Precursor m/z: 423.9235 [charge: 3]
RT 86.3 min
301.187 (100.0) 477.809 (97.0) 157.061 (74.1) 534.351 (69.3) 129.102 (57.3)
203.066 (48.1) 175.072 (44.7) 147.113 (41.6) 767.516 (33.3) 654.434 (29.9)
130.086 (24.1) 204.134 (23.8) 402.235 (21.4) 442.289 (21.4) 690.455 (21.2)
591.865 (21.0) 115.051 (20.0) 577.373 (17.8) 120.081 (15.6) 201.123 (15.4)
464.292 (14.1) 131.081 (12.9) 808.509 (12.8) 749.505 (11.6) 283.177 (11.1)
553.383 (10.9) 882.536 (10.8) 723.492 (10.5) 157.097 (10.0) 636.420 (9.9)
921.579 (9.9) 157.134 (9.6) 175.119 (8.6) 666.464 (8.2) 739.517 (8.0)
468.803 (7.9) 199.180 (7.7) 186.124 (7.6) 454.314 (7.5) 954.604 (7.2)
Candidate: SDIALRIVTPGK
Estimated confidence: 99%
PTMs: none | Chemical formula: C56H100N16O17 | Calculated monoisotopic mass: 1268.7452 Da | Precursor error: +2.7 ppm | Explained intensity: 63% | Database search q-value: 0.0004 | Protein match: Fructose-bisphosphate aldolase C (Aldoc, P05063) | Location: 17-28 | Termini: one end was not made by the enzyme
Assigned peaks:
y3 301.187
y9++ 477.809
y10++ 534.351
y1-H2O 129.102
b2 203.066
a2 175.072
y1 147.113
y1-NH3 130.086
y2 204.134
y4 402.235
y8++ 442.289
y11++ 591.865
internal-VT 201.123
y3-H2O 283.177
y9-H2O++ 468.803
y2-H2O 186.124
internal-IALR 454.314
y9 954.604

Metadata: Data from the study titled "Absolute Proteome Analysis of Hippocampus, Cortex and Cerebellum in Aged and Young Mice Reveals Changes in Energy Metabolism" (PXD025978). Taxon: Mus musculus. Enzymatic digestion was performed using trypsin. For these measurements the instrument was Q Exactive HF and fragmentation was done by HCD.